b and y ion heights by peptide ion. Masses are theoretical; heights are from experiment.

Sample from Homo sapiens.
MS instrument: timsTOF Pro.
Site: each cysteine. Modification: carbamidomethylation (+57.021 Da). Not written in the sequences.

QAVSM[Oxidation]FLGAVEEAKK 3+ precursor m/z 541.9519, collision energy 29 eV
<peaks>
275.208|0.427 = y2
346.245|0.175 = y3
386.203|0.230 = b4
387.721|0.334 = y7^2
416.232|0.286 = y8^2
475.287|0.338 = y4
533.239|0.517 = b5
604.330|0.610 = y5
619.826|0.190 = y11^2
663.342|0.212 = y12^2
680.307|0.167 = b6
703.398|0.249 = y6
712.876|0.178 = y13^2
774.436|0.375 = y7
831.457|1.000 = y8
850.413|0.134 = b8
944.541|0.357 = y9
1091.609|0.294 = y10
</peaks>

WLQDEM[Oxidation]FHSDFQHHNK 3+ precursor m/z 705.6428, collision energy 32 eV
<peaks>
261.156|0.444 = y2
300.171|0.510 = b2
398.215|0.788 = y3
428.229|0.470 = b3
463.217|0.344 = y7^2
535.274|0.311 = y4
543.256|0.358 = b4
575.263|0.556 = y9^2
663.332|0.265 = y5
672.299|0.258 = b5
722.315|0.417 = y11^2
786.836|0.543 = y12^2
810.401|0.887 = y6
819.334|0.490 = b6
844.350|0.477 = y13^2
859.357|0.305 = b13^2
908.379|0.947 = y14^2
925.427|0.172 = y7
964.921|1.000 = y15^2
966.403|0.331 = b7
1012.460|0.298 = y8
1149.518|0.172 = y9
</peaks>

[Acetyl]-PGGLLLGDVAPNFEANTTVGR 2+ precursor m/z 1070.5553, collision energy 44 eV
<peaks>
232.140|0.180 = y2
254.114|0.180 = b3
367.198|1.000 = b4
432.257|0.217 = y4
480.282|0.981 = b5
533.304|0.263 = y5
593.366|0.687 = b6
647.347|0.281 = y6
650.387|0.300 = b7
718.384|0.346 = y7
765.414|0.171 = b8
847.427|0.101 = y8
864.483|0.332 = b9
935.520|0.373 = b10
994.495|0.106 = y9
1108.538|0.046 = y10
1205.591|0.240 = y11
1276.628|0.258 = y12
1375.696|0.235 = y13
1490.723|0.051 = y14
1547.745|0.111 = y15
1607.806|0.147 = b16
1660.829|0.134 = y16
</peaks>

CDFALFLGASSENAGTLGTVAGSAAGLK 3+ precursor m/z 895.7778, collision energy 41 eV
<peaks>
260.197|0.254 = y2
276.065|0.283 = b2
317.218|0.210 = y3
388.255|0.163 = y4
423.133|0.239 = b3
459.293|0.279 = y5
466.264|0.185 = y11^2
494.170|0.630 = b4
546.325|0.308 = y6
601.841|0.199 = y14^2
603.346|0.906 = y7
607.254|0.457 = b5
674.383|0.453 = y8
694.381|0.297 = y16^2
754.323|0.478 = b6
773.452|0.344 = y9
845.934|0.225 = y19^2
867.407|0.297 = b7
874.499|0.279 = y10
909.963|0.362 = y21^2
924.428|0.217 = b8
931.521|1.000 = y11
966.505|0.283 = y22^2
995.466|0.094 = b9
1044.605|0.199 = y12
1082.498|0.051 = b10
1145.652|0.210 = y13
1202.674|0.098 = y14
</peaks>

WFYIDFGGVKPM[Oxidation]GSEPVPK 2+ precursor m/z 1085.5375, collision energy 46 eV
<peaks>
244.166|0.833 = y2
334.155|0.889 = b2
440.287|0.978 = y4
497.218|0.755 = b3
569.329|0.544 = y5
610.302|0.556 = b4
725.329|0.811 = b5
872.398|0.111 = b6
957.471|1.000 = y9
1085.509|0.867 = b9
1085.566|0.956 = y10
1213.604|0.300 = b10
1298.677|0.111 = y13
1560.773|0.111 = y15
</peaks>

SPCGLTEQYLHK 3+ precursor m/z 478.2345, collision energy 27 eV
<peaks>
280.663|0.535 = y4^2
284.172|1.000 = y2
344.692|0.503 = y5^2
345.123|0.415 = b3
397.256|0.208 = y3
402.144|0.340 = b4
459.738|0.314 = y7^2
515.228|0.277 = b5
516.280|0.579 = y8^2
544.790|0.434 = y9^2
560.319|0.591 = y4
616.276|0.314 = b6
624.806|0.440 = y10^2
673.332|0.251 = y11^2
688.378|0.258 = y5
745.319|0.528 = b7
817.420|0.352 = y6
873.377|0.164 = b8
918.468|0.705 = y7
1031.552|0.239 = y8
1088.573|0.245 = y9
</peaks>

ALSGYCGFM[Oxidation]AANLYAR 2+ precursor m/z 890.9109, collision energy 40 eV
<peaks>
246.156|0.694 = y2
272.160|0.243 = b3
329.182|0.793 = b4
409.219|0.522 = y3
492.245|0.613 = b5
522.303|0.694 = y4
636.346|0.532 = y5
652.276|0.360 = b6
707.383|0.667 = y6
778.421|1.000 = y7
856.366|0.360 = b8
925.456|0.198 = y8
1072.524|0.297 = y9
1129.546|0.892 = y10
1289.577|0.207 = y11
1452.640|0.090 = y12
1606.703|0.324 = b15
</peaks>

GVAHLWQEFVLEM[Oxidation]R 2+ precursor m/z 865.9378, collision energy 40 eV
<peaks>
322.154|0.072 = y2
365.193|0.704 = b4
451.197|0.454 = y3
478.277|1.000 = b5
564.281|0.316 = y4
663.349|0.619 = y5
664.357|0.322 = b6
792.415|0.296 = b7
921.458|0.138 = b8
939.460|0.079 = y7
1067.519|0.296 = y8
1068.526|0.303 = b9
1253.598|0.250 = y9
</peaks>